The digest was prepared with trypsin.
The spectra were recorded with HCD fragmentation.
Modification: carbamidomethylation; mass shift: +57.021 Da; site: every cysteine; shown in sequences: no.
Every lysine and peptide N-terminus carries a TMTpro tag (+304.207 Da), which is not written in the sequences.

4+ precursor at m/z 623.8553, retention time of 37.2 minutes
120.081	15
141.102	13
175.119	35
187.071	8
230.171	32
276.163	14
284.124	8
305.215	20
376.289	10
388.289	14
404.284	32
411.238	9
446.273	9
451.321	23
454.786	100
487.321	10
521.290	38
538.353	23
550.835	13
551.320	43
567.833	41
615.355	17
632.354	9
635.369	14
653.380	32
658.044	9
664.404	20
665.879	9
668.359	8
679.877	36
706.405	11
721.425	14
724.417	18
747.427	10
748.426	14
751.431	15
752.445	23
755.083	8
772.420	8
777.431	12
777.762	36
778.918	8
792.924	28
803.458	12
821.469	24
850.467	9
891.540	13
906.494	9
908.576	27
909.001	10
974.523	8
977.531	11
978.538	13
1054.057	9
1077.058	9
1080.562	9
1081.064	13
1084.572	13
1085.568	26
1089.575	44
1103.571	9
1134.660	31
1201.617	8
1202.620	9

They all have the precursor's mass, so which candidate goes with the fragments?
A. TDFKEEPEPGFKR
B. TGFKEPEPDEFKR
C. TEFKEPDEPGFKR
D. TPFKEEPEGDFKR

Chosen: A (TDFKEEPEPGFKR). b and y ions with a match: 12 for A, 1 for B, 5 for C and 1 for D.

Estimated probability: 99%
Peaks accounted for:
| m/z | ion |
|---|---|
| 120.081 | immonium F |
| 175.119 | y1+ |
| 284.124 | internal EPG |
| 305.215 | whole tag |
| 446.273 | y5-NH3++ |
| 454.786 | y5++ |
| 521.290 | b2+ |
| 550.835 | b4++ |
| 567.833 | y7++ |
| 615.355 | b5++ |
| 632.354 | y8++ |
| 658.044 | y11+++ |
| 668.359 | b3+ |
| 679.877 | b6++ |
| 792.924 | b8++ |
| 891.540 | y5-NH3+ |
| 1134.660 | y7+ |